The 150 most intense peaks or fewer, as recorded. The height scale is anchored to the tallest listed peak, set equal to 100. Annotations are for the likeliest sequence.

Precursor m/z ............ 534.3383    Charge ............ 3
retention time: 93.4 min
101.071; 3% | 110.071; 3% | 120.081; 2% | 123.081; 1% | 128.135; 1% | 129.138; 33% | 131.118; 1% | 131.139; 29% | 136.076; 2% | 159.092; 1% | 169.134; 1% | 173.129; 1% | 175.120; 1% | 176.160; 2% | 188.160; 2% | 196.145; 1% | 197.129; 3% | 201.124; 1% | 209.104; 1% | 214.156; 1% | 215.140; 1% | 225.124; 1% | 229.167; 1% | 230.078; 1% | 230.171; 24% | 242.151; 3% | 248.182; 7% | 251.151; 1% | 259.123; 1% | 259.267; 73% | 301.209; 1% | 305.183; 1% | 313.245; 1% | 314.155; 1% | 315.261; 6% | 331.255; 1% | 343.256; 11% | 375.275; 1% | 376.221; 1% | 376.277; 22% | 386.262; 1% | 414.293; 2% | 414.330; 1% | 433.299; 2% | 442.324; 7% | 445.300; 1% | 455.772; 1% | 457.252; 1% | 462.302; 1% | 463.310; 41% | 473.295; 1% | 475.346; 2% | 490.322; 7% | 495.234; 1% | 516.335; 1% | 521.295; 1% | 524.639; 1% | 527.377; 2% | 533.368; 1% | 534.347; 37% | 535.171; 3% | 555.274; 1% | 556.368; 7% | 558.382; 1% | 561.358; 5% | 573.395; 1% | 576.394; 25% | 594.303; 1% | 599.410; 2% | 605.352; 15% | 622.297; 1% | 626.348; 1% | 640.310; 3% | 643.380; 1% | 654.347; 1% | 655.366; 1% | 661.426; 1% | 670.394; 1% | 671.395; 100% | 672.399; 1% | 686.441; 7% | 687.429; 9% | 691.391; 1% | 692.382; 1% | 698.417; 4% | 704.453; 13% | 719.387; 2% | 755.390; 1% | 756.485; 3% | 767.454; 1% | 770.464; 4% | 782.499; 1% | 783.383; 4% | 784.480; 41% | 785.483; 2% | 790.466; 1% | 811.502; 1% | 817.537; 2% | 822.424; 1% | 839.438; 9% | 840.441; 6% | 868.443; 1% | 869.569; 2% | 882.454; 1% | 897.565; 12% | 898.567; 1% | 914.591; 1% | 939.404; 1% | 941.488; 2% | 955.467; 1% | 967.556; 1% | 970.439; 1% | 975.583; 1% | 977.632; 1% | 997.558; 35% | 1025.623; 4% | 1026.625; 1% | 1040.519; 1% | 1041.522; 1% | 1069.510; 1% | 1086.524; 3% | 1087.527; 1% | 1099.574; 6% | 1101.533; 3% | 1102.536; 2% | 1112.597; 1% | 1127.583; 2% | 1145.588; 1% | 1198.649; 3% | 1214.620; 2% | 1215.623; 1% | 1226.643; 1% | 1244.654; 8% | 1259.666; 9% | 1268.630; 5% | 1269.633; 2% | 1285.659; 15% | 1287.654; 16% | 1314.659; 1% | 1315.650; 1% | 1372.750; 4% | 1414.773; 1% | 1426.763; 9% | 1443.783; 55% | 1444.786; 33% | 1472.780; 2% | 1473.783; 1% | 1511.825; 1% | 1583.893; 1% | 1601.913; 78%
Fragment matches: y1 +K[+229.1629] 376.28 | y2 +S 463.31 | y3 +L 576.39 | y4 +Q 704.45 | y5 +L 817.54 | b1 +[+229.1629]-L 343.26 | b2 +V 442.32 | b3 +N 556.37 | b4 +D 671.40 | b5 +L 784.48 | b6 +L 897.57 | b7 +Q 1025.62 | y2-H2O 445.30 | y3-H2O 558.38 | y4-H2O 686.44 | y4-NH3 687.43 | b5-NH3 767.45 | a1 315.26 | a2 414.33 | a5 756.49 | a6 869.57 | imm. Q 101.07 | whole tag 230.17 | tag reporter 128.14 | tag reporter 129.14 | tag reporter 131.14 | b4 13C 672.40 | b5 13C 785.48 | b6 13C 898.57 | b7 13C 1026.63
Proposed sequence: [+229.1629]-LVNDLLQLSK[+229.1629]
Probability: 99%
Alternatives: none in contention
Elemental formula: C67[13C]8H131N15[15N]2O20
Theoretical neutral mass: 1599.9965 Da
Intensity explained: 42%
Protein match: Sensor histidine kinase WalK (walK, Q45614)
Position in protein: 430-439
Organism: Bacillus subtilis
Order taken from the database: none

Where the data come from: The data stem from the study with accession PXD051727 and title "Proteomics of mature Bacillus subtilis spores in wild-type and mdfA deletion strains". The biological source of the sample is Bacillus subtilis PY79. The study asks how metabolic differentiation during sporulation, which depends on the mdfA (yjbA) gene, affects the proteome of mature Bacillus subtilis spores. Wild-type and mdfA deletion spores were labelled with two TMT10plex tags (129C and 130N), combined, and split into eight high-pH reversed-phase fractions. Conditions of this sample: strain: PY79; material: mature spores; extract: high pH reversed-phase peptide fraction; fraction: 7. Digested with trypsin. The instrument used was Orbitrap Fusion.